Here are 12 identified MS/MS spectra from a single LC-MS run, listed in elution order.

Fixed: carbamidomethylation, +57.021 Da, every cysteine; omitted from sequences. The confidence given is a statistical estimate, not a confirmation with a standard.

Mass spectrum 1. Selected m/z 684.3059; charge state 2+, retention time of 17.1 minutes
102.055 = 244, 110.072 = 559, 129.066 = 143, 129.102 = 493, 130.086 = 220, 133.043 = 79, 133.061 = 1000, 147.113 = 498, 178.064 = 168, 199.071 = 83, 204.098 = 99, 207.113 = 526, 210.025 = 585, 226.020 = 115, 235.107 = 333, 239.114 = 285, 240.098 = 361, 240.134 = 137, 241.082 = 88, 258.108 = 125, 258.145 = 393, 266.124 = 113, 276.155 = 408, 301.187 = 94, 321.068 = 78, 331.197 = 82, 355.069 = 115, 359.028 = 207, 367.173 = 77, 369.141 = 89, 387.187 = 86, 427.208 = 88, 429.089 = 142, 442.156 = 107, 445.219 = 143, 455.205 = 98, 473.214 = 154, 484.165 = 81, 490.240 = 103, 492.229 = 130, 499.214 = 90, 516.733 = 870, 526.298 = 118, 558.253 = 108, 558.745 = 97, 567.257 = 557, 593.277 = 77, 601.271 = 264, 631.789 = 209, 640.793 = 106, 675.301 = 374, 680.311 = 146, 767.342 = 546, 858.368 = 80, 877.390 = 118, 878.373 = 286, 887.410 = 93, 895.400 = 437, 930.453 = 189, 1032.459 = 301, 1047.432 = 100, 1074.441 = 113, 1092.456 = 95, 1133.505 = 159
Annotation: 147.113: y1, 276.155: y2, 492.229: y4, 593.277: y5, 680.311: y6, 767.342: y7, 895.400: y8, 1032.459: y9, 516.733: y9++, 1133.505: y10, 567.257: y10++, 640.793: y11++, 235.107: b2, 473.214: b4, 601.271: b5, 1092.456: b10, 129.102: y1-H2O, 130.086: y1-NH3, 258.145: y2-H2O, 387.187: y3-H2O, 877.390: y8-H2O, 878.373: y8-NH3, 558.253: y10-H2O++, 558.745: y10-NH3++, 631.789: y11-H2O++, 455.205: b4-H2O, 858.368: b8-H2O, 1074.441: b10-H2O, 207.113: a2, 445.219: a4, 675.301: precursor-H2O++, 239.114: int(TH), 266.124: int(HQ), 367.173: int(THQ), 102.055: imm. E, 110.072: imm. H
Suggested sequence: SFTHQSSTSEEK, probability 99%
Explained intensity: 67%; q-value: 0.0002; From protein: Lethal giant larvae (PLOB_00004736, A0ABN8NB81)

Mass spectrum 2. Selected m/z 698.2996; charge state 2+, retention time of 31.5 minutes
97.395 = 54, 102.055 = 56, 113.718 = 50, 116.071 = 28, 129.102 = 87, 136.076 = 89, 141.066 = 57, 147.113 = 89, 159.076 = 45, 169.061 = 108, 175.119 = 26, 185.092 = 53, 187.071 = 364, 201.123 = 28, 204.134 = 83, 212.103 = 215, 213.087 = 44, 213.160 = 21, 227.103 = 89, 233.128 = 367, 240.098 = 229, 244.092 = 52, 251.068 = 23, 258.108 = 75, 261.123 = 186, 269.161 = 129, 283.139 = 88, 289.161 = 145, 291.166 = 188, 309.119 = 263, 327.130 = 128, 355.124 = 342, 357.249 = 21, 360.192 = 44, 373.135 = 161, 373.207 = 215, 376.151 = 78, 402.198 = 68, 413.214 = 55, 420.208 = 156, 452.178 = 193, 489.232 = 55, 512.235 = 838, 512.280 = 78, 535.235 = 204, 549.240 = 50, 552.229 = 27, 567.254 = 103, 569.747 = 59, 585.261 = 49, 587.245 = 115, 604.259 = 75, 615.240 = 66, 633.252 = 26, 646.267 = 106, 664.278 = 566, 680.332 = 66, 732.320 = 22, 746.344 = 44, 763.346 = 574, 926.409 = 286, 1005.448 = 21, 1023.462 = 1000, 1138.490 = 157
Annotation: 147.113: y1, 204.134: y2, 291.166: y3, 420.208: y4, 535.235: y5, 664.278: y6, 763.346: y7, 926.409: y8, 1023.462: y9, 512.235: y9++, 1138.490: y10, 569.747: y10++, 187.071: b2, 258.108: b3, 373.135: b4, 633.252: b6, 732.320: b7, 129.102: y1-H2O, 402.198: y4-H2O, 646.267: y6-H2O, 1005.448: y9-H2O, 169.061: b2-H2O, 240.098: b3-H2O, 355.124: b4-H2O, 452.178: b5-H2O, 615.240: b6-H2O, 102.055: a1, 159.076: a2, 185.092: int(DP-CO), 213.087: int(DP), 233.128: int(PY-CO), 244.092: int(GAD), 261.123: int(PY), 360.192: int(PYV), 376.151: int(DPY), 489.232: int(PYVE), 604.259: int(PYVED), 136.076: imm. Y
Suggested sequence: EGADPYVEDESGK, probability 99%
Explained intensity: 77%; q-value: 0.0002; From protein: Myotrophin (PLOB_00001921, A0ABN8Q6Z3)

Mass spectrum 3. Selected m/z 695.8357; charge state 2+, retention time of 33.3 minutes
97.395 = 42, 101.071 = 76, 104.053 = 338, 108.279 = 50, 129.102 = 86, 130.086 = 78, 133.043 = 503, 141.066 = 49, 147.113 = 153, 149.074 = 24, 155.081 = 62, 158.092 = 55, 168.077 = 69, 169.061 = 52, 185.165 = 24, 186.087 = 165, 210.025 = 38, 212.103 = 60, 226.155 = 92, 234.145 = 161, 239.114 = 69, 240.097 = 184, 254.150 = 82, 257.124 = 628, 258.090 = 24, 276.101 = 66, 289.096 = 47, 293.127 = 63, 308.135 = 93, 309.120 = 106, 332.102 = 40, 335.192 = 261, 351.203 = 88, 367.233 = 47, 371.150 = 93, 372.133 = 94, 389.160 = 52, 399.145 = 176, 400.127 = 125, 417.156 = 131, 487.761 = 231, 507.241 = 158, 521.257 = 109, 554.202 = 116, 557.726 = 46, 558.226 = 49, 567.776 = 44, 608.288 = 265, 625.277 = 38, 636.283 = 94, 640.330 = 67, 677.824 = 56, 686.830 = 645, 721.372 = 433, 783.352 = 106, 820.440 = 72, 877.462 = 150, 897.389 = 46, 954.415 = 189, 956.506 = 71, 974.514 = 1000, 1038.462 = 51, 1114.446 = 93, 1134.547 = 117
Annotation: 147.113: y1, 234.145: y2, 335.192: y3, 507.241: y5, 608.288: y6, 721.372: y7, 820.440: y8, 877.462: y9, 974.514: y10, 487.761: y10++, 1134.547: y11, 567.776: y11++, 186.087: b2, 257.124: b3, 417.156: b4, 129.102: y1-H2O, 130.086: y1-NH3, 956.506: y10-H2O, 168.077: b2-H2O, 169.061: b2-NH3, 239.114: b3-H2O, 240.097: b3-NH3, 399.145: b4-H2O, 400.127: b4-NH3, 554.202: b6-NH3, 1038.462: b11-H2O, 101.071: a1, 158.092: a2, 389.160: a4, 686.830: precursor-H2O++, 155.081: int(PG), 254.150: int(PGV), 258.090: int(CP), 289.096: int(GAC), 367.233: int(PGVL), 133.043: imm. C(cam)
Suggested sequence: QGACPGVLTGDTSK, probability 99%
Explained intensity: 75%; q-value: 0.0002; From protein: Dienelactone hydrolase domain-containing protein (PLOB_00000940, A0ABN8N5V9)

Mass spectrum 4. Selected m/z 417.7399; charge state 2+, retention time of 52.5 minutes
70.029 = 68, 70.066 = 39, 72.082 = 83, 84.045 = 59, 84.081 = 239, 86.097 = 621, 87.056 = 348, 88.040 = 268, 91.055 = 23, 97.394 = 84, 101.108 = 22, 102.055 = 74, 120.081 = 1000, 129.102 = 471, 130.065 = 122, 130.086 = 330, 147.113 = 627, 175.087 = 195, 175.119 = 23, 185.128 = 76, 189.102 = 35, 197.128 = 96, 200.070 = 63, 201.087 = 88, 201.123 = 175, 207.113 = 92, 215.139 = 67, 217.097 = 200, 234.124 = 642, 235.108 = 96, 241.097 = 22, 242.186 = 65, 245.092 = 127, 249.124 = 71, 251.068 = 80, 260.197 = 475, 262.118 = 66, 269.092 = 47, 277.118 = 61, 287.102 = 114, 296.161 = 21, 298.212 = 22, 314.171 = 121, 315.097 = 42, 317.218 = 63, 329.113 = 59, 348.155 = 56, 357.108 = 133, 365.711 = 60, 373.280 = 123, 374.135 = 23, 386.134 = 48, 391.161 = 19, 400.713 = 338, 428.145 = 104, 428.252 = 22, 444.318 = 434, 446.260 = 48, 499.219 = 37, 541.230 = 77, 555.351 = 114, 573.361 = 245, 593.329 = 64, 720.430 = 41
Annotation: 147.113: y1, 260.197: y2, 373.280: y3, 444.318: y4, 573.361: y5, 720.430: y6, 262.118: b2, 391.161: b3, 129.102: y1-H2O, 130.086: y1-NH3, 242.186: y2-H2O, 555.351: y5-H2O, 245.092: b2-NH3, 374.135: b3-NH3, 87.056: a1, 234.124: a2, 185.128: int(AI), 201.087: int(EA), 249.124: int(FE-CO), 277.118: int(FE), 296.161: int(EAI-H2O), 298.212: int(AIL), 314.171: int(EAI), 348.155: int(FEA), 84.045: imm. E-H2O, 84.081: imm. K-NH3, 86.097: imm. L/I, 101.108: imm. K, 102.055: imm. E, 120.081: imm. F
Suggested sequence: NFEAILK, probability 99%
Explained intensity: 68%; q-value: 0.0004; From protein: Glutathione S-transferase (PLOB_00001182, A0ABN8Q261)

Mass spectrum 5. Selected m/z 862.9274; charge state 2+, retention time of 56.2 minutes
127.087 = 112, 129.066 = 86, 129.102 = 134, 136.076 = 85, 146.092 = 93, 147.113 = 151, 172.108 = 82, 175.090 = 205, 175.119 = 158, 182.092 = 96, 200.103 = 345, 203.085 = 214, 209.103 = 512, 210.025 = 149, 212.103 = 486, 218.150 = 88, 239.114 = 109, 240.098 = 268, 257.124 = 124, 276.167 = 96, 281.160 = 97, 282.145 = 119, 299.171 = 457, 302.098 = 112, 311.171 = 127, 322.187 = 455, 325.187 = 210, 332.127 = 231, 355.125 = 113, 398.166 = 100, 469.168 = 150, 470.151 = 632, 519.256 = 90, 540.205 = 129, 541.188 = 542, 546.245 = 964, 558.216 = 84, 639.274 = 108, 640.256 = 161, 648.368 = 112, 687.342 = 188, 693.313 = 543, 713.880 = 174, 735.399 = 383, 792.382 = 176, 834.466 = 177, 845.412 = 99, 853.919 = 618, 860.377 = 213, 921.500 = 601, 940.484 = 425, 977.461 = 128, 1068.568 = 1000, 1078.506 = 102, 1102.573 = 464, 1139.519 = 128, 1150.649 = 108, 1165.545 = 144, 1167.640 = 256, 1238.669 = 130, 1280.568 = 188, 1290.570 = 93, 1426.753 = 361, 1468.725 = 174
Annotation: 175.119: y1, 276.167: y2, 648.368: y6, 735.399: y7, 834.466: y8, 921.500: y9, 1068.568: y10, 1167.640: y11, 1238.669: y12, 1468.725: y14, 257.124: b2, 558.216: b5, 239.114: b2-H2O, 240.098: b2-NH3, 355.125: b3-NH3, 469.168: b4-H2O, 470.151: b4-NH3, 540.205: b5-H2O, 541.188: b5-NH3, 639.274: b6-H2O, 640.256: b6-NH3, 853.919: precursor-H2O++, 302.098: int(DDA)
Suggested sequence: QQDDAVFSVSSATITR, probability 99%
Explained intensity: 40%; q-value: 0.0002; From protein: Urease (PLOB_00039705, A0ABN8MXF7)

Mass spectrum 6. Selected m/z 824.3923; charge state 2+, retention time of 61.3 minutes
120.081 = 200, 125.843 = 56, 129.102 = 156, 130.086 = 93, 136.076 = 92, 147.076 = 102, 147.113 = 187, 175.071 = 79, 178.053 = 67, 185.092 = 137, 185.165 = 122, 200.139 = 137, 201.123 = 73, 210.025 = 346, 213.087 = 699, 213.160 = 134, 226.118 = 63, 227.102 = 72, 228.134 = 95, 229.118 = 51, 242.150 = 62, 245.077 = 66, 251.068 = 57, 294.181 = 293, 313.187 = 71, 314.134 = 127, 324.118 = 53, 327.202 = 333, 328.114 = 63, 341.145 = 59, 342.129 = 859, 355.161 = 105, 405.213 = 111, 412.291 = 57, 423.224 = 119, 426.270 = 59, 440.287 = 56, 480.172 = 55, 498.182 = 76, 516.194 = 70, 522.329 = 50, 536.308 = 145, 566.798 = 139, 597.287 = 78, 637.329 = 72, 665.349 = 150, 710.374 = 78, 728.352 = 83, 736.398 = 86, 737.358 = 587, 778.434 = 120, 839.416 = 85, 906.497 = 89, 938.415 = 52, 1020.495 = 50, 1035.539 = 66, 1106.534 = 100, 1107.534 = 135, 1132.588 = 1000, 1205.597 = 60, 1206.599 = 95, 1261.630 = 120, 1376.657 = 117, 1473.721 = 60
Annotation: 147.113: y1, 294.181: y2, 423.224: y3, 536.308: y4, 665.349: y5, 778.434: y6, 906.497: y7, 1035.539: y8, 1132.588: y9, 566.798: y9++, 1261.630: y10, 1376.657: y11, 1473.721: y12, 737.358: y12++, 175.071: b2, 516.194: b5, 129.102: y1-H2O, 130.086: y1-NH3, 405.213: y3-H2O, 728.352: y12-H2O++, 498.182: b5-H2O, 147.076: a2, 185.092: int(SP), 213.087: int(PD), 227.102: int(EP), 242.150: int(QL), 245.077: int(DE), 324.118: int(PDE-H2O), 342.129: int(PDE), 355.161: int(PEQ), 597.287: int(PEQLE), 710.374: int(PEQLEI), 120.081: imm. F
Suggested sequence: SSPDEPEQLEIEFK, probability 99%
Explained intensity: 68%; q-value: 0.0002; From protein: argininosuccinate synthase (PLOB_00000660, A0ABN8N4B7)

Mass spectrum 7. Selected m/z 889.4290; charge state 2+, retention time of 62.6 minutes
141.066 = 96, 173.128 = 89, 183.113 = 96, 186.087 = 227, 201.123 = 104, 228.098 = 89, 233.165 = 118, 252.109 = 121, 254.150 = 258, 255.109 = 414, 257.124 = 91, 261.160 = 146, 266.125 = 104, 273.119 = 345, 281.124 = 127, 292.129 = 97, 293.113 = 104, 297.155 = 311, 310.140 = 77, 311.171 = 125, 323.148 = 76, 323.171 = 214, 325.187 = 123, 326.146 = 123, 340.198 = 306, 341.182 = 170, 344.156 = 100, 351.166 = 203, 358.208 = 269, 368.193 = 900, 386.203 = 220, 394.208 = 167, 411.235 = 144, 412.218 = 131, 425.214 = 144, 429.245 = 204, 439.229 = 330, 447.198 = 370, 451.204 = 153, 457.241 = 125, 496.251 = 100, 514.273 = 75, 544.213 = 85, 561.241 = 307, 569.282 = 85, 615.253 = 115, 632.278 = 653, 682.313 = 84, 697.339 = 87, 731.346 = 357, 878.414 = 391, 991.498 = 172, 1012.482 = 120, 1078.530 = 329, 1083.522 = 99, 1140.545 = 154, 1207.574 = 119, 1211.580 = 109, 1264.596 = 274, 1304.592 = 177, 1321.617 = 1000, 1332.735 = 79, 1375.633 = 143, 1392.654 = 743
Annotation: 310.140: y2, 447.198: y3, 561.241: y4, 632.278: y5, 731.346: y6, 878.414: y7, 991.498: y8, 1078.530: y9, 1207.574: y10, 1264.596: y11, 1321.617: y12, 1392.654: y13, 186.087: b3, 273.119: b4, 386.203: b5, 457.241: b6, 292.129: y2-H2O, 293.113: y2-NH3, 544.213: y4-NH3, 615.253: y5-NH3, 1304.592: y12-NH3, 1375.633: y13-NH3, 255.109: b4-H2O, 368.193: b5-H2O, 439.229: b6-H2O, 496.251: b7-H2O, 682.313: b9-H2O, 358.208: a5, 429.245: a6, 173.128: int(SL-CO), 183.113: int(SL-H2O), 201.123: int(SL), 233.165: int(LF-CO), 252.109: int(NH), 261.160: int(LF), 266.125: int(HQ), 323.148: int(ANH), 451.204: int(ANHQ)
Suggested sequence: GGASLAGGESLFVANHQY, probability 99%
Explained intensity: 72%; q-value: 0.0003; From protein: Fructose-bisphosphate aldolase (PLOB_00017641, A0ABN8NH48)

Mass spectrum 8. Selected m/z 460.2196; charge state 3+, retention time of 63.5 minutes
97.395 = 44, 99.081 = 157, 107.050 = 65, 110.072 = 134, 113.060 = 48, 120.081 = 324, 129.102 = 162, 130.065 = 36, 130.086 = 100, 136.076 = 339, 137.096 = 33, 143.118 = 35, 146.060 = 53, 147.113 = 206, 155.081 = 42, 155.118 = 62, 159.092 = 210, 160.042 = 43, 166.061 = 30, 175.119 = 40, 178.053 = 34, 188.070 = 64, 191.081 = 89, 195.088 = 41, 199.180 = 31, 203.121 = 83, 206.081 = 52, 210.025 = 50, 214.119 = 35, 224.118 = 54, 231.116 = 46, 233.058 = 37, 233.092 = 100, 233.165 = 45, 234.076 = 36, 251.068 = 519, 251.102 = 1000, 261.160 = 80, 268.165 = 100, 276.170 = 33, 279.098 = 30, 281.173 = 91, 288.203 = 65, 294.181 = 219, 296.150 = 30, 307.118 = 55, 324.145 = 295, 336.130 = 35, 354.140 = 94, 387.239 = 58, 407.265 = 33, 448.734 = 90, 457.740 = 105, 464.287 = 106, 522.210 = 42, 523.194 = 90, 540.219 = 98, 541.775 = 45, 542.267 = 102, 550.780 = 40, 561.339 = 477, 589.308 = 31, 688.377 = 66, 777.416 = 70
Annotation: 147.113: y1, 294.181: y2, 407.265: y3, 464.287: y4, 561.339: y5, 281.173: y5++, 777.416: y7, 457.740: y8++, 550.780: y9++, 279.098: b2, 129.102: y1-H2O, 130.086: y1-NH3, 276.170: y2-H2O, 448.734: y8-H2O++, 541.775: y9-H2O++, 542.267: y9-NH3++, 251.102: a2, 155.081: int(PG), 233.165: int(LF-CO), 261.160: int(LF), 268.165: int(PGL), 296.150: int(WH-CO), 324.145: int(WH), 336.130: int(HTD-H2O), 354.140: int(HTD), 540.219: int(WHTD), 110.072: imm. H, 120.081: imm. F, 136.076: imm. Y, 159.092: imm. W
Suggested sequence: DYWHTDPGLFK, probability 99%
Explained intensity: 67%; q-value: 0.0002; From protein: Uncharacterized protein (PLOB_00041984, A0ABN8PDR6)

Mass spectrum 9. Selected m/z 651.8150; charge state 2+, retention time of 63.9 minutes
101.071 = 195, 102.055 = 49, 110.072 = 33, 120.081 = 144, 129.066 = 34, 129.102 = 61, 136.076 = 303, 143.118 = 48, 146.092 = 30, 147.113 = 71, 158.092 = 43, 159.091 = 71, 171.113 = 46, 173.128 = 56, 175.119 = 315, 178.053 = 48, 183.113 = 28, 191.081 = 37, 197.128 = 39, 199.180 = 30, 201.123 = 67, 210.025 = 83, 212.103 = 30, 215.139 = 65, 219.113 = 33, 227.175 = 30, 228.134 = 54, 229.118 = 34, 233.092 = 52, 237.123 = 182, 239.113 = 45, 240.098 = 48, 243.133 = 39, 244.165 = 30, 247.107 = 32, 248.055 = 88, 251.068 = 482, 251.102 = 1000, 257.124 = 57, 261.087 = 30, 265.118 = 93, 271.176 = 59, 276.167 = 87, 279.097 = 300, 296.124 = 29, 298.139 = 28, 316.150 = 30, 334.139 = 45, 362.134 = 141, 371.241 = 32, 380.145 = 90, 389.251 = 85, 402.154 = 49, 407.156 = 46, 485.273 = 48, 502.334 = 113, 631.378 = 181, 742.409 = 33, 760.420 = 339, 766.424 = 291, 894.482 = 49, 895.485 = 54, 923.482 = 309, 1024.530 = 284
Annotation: 175.119: y1, 276.167: y2, 389.251: y3, 502.334: y4, 631.378: y5, 760.420: y6, 923.482: y7, 1024.530: y8, 279.097: b2, 380.145: b3, 158.092: y1-NH3, 371.241: y3-H2O, 742.409: y6-H2O, 261.087: b2-H2O, 362.134: b3-H2O, 251.102: a2, 197.128: int(LT-H2O), 199.180: int(LL-CO), 215.139: int(LT), 227.175: int(LL), 237.123: int(YT-CO), 243.133: int(EL), 247.107: int(YT-H2O), 265.118: int(YT), 102.055: imm. E, 136.076: imm. Y
Suggested sequence: DYTYEELLTR, probability 99%
Explained intensity: 61%; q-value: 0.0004; From protein: Eukaryotic translation initiation factor 2 subunit 2 (PLOB_00040290, A0ABN8PAY5)

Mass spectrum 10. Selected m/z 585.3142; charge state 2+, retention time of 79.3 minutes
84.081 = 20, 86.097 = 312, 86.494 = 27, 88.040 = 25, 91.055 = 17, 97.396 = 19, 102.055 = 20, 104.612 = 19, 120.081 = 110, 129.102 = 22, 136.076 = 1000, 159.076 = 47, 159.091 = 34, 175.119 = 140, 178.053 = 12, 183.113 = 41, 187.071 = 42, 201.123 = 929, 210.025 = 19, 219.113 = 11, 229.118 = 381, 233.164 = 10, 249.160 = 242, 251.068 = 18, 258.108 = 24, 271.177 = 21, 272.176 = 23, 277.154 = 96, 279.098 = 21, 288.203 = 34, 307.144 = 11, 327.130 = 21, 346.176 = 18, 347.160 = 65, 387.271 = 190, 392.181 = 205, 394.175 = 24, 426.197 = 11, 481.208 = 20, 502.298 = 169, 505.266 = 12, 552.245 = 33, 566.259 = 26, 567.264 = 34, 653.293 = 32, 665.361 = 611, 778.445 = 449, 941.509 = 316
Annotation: 175.119: y1, 288.203: y2, 387.271: y3, 502.298: y4, 665.361: y5, 778.445: y6, 941.509: y7, 229.118: b2, 392.181: b3, 505.266: b4, 271.177: y2-NH3, 88.040: a1, 201.123: a2, 249.160: int(LY-CO), 277.154: int(LY), 279.098: int(YD), 86.097: imm. L/I, 136.076: imm. Y
Suggested sequence: DLYLYDVLR, probability 99%
Explained intensity: 86%; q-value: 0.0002; From protein: Asparagine synthetase [glutamine-hydrolyzing] (PLOB_00033941, A0ABN8P4I4)

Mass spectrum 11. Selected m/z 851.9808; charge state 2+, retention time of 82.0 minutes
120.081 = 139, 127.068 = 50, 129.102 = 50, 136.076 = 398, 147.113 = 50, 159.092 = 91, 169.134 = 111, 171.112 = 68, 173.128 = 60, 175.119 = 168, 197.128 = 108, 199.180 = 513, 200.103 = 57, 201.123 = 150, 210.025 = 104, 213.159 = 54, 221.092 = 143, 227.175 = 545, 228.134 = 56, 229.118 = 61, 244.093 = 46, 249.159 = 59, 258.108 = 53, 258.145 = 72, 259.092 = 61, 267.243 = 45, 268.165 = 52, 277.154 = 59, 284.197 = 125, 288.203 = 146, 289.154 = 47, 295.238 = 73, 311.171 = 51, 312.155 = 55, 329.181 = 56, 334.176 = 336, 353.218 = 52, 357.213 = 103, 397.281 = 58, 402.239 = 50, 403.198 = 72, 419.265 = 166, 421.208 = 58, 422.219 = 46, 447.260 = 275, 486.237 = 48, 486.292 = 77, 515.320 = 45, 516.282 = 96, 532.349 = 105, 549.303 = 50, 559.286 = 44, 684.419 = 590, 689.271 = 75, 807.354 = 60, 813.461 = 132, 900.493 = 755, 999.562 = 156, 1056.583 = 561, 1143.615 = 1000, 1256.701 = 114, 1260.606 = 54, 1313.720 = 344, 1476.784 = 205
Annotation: 175.119: y1, 288.203: y2, 684.419: y5, 813.461: y6, 900.493: y7, 999.562: y8, 1056.583: y9, 1143.615: y10, 1256.701: y11, 1313.720: y12, 1476.784: y13, 227.175: b2, 447.260: b4, 199.180: a2, 419.265: a4, 171.112: int(GL), 173.128: int(LS-CO), 201.123: int(LS), 221.092: int(YG), 249.159: int(LY-CO), 258.145: int(GLS), 277.154: int(LY), 334.176: int(LYG), 357.213: int(LSGV), 421.208: int(YGLS), 136.076: imm. Y, 159.092: imm. W
Suggested sequence: ILYGLSGVSEPWIIR, probability 99%
Explained intensity: 75%; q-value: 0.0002; From protein: Aminopeptidase (PLOB_00050106, A0ABN8Q337)

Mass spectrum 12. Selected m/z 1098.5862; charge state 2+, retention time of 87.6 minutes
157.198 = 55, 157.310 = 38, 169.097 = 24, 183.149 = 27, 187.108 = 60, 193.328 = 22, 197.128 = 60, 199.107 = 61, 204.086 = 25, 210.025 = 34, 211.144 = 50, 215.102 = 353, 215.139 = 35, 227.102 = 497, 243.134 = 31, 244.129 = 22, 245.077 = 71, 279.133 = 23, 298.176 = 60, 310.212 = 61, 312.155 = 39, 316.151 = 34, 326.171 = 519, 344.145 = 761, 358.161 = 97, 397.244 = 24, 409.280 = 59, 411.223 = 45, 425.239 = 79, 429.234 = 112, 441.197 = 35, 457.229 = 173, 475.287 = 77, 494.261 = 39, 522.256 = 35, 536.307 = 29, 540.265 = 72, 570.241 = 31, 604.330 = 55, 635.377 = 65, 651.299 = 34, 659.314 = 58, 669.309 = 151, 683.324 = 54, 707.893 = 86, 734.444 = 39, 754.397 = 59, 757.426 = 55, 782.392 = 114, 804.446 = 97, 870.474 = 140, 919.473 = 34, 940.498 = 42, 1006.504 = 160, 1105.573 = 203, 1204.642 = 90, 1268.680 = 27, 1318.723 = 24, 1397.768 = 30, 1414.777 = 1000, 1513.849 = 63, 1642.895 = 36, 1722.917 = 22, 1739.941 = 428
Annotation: 475.287: y4, 604.330: y5, 804.446: y7, 919.473: y8, 1006.504: y9, 1105.573: y10, 1204.642: y11, 1414.777: y13, 707.893: y13++, 1513.849: y14, 757.426: y14++, 1642.895: y15, 1739.941: y16, 870.474: y16++, 215.102: b2, 344.145: b3, 457.229: b4, 683.324: b6, 782.392: b7, 1722.917: y16-NH3, 187.108: a2, 316.151: a3, 429.234: a4, 754.397: a7, 183.149: int(IP-CO), 197.128: int(VP), 199.107: int(PE-CO), 211.144: int(IP), 215.139: int(EI-CO), 227.102: int(PE), 243.134: int(EI), 245.077: int(DE), 310.212: int(VPL), 326.171: int(PEV), 358.161: int(DEI), 409.280: int(VPLV), 536.307: int(PEVPL), 635.377: int(PEVPLV)
Suggested sequence: VDEIPEVPLVVSDSIESLQK, probability 99%
Explained intensity: 84%; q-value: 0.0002; From protein: Large ribosomal subunit protein uL4 C-terminal domain-containing protein (PLOB_00042153, A0ABN8PFG5)

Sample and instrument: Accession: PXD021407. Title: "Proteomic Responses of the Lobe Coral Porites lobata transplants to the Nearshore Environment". Sample: Porites lobata. Reciprocal transplant experiment with lobe coral colonies from a polluted nearshore site and a less polluted offshore site, testing whether the populations are locally adapted. Fragments of three colonies per population were back- or cross-transplanted for 30 days (4 origin-by-site treatments) and the coral host proteome was compared. The sample: material: coral fragment; extract: host S9 post-mitochondrial protein fraction, tryptic digest. Enzyme used for proteolysis: trypsin. Data were collected with HCD fragmentation on Q Exactive.